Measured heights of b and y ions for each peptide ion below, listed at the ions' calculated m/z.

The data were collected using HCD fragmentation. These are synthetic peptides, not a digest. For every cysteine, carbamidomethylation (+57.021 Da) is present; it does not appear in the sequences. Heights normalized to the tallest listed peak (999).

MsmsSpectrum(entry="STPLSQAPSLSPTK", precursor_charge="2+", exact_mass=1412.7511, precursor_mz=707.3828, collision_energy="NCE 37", Mz=[147.113, 189.087, 248.160, 286.140, 345.213, 365.211, 399.224, 432.245, 545.329, 613.343, 632.361, 729.414, 800.451, 928.510, 1015.542, 1128.626, 1225.679], abundance=[160, 110, 150, 80, 999, 30, 40, 529, 90, 90, 70, 989, 390, 80, 549, 130, 70], ann=["y1", "b2", "y2", "b3", "y3", "y7++", "b4", "y4", "y5", "y12++", "y6", "y7", "y8", "y9", "y10", "y11", "y12"])

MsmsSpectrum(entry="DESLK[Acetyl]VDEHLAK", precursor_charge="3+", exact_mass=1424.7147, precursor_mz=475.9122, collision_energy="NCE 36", Mz=[147.113, 218.150, 234.650, 245.077, 331.234, 332.109, 356.685, 406.219, 468.293, 491.272, 597.336, 712.362, 811.431, 981.536], abundance=[450, 539, 40, 859, 350, 110, 110, 60, 310, 330, 340, 959, 999, 480], ann=["y1", "y2", "y4++", "b2", "y3", "b3", "y6++", "y7++", "y4", "y8++", "y5", "y6", "y7", "y8"])

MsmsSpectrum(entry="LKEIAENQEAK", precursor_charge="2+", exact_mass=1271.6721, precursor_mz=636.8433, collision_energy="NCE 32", Mz=[147.113, 218.150, 242.186, 347.193, 371.229, 475.251, 484.313, 555.350, 580.301, 589.294, 684.393, 718.337, 789.374, 902.458, 926.494, 1031.500, 1055.537, 1126.574, 1159.595], abundance=[70, 150, 410, 50, 420, 60, 80, 40, 450, 170, 20, 220, 649, 500, 20, 999, 30, 20, 20], ann=["y1", "y2", "b2", "y3", "b3", "y4", "b4", "b5", "y10++", "y5", "b6", "y6", "y7", "y8", "b8", "y9", "b9", "b10", "y10"])